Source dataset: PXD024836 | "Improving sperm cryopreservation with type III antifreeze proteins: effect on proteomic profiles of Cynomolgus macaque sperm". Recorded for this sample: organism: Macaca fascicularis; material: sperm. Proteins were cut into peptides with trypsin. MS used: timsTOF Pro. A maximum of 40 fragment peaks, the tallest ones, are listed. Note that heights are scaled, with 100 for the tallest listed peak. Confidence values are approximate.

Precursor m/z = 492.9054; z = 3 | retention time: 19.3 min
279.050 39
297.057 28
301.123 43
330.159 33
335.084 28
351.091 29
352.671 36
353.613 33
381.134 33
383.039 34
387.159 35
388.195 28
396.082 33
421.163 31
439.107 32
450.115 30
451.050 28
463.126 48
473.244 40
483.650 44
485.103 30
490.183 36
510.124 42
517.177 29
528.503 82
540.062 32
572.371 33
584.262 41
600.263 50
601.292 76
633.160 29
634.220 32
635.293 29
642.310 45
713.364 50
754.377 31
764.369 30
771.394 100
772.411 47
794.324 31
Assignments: y6+ at 764.369, b6+ at 713.364, b10++ at 601.292, y4-CH4SO+ at 473.244
Peptide: LDYHIAVQNM[Oxidation]TR - possible, 60%